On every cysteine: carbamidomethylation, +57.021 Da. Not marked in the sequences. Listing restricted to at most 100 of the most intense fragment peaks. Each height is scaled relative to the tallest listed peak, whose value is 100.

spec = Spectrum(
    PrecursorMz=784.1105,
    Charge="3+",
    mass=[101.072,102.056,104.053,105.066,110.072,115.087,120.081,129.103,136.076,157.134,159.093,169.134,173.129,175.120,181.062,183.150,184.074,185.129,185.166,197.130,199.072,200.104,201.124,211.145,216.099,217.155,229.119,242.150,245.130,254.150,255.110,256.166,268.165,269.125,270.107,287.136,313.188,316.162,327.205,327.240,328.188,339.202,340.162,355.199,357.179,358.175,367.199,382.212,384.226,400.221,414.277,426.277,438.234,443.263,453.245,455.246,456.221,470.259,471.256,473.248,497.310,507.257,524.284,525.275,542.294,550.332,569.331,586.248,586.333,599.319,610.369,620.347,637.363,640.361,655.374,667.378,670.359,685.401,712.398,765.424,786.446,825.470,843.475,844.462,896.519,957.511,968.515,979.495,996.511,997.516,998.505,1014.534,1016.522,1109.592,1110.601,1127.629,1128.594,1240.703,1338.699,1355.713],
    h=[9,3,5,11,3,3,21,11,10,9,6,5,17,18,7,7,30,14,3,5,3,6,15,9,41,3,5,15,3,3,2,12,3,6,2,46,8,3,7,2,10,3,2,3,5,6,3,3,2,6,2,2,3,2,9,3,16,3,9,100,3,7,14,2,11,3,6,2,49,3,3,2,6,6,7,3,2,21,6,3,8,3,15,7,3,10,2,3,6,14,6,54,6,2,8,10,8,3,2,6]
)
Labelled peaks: 175.120 [y1] | 473.248 [y4] | 586.333 [y5] | 685.401 [y6] | 786.446 [y7] | 843.475 [y8] | 957.511 [y9] | 1014.534 [y10] | 1127.629 [y11] | 1240.703 [y12] | 1355.713 [y13] | 216.099 [b2] | 287.136 [b3] | 400.221 [b4] | 471.256 [b5] | 542.294 [b6] | 655.374 [b7] | 712.398 [b8] | 896.519 [b10] | 1110.601 [b12] | 456.221 [y4-NH3] | 667.378 [y6-H2O] | 825.470 [y8-H2O] | 470.259 [y9-H2O++] | 996.511 [y10-H2O] | 997.516 [y10-NH3] | 1109.592 [y11-H2O] | 1338.699 [y13-NH3] | 199.072 [b2-NH3] | 269.125 [b3-H2O] | 270.107 [b3-NH3] | 382.212 [b4-H2O] | 453.245 [b5-H2O] | 524.284 [b6-H2O] | 525.275 [b6-NH3] | 637.363 [b7-H2O] | 765.424 [b9-H2O] | 443.263 [a5] | 157.134 [internal AL-CO] | 173.129 [internal TV-CO] | 183.150 [internal LP-CO] | 185.129 [internal AL] | 200.104 [internal QA] | 201.124 [internal TV] | 211.145 [internal LP] | 229.119 [internal DL] | 242.150 [internal ALG] | 256.166 [internal ALA] | 313.188 [internal QAL] | 327.205 [internal ALAA] | 328.188 [internal LVD] | 384.226 [internal QALA] | 101.072 [immonium Q]
Peptide call: SQALAALGALVDLLGNGTVLPSNR
Estimated confidence: 99%
Other possibilities: none
Formula: C102H176N30O33 | Calculated monoisotopic mass: 2349.3016 Da | Precursor mass error: +3.4 ppm | Share of listed intensity explained: 74% | Bonds covered: 19 of 23 | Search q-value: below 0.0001 | Protein match: CCAAT-box-binding transcription factor (NCU09894, Q7S205) | Position in protein: 376-399 | Neutral mass: 2349.310 Da | Residues whose order the peaks leave open: S1-Q2, A9-L10, P21-N23

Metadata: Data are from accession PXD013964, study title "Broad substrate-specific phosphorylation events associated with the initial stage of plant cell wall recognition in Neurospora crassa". Sample origin: Neurospora crassa. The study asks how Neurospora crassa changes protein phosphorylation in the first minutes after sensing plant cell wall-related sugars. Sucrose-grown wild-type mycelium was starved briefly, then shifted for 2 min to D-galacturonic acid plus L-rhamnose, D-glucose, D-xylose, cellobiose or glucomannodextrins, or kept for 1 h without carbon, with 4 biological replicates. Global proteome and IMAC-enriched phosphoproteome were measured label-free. Recorded for this sample: strain: FGSC 2489; genotype: wild type; medium: Vogel's salts, pre-grown on 2% sucrose; treatment: D-xylose; dose: 2 mM; time: 2 minute. Enzyme used for proteolysis: trypsin. MS used: Q Exactive.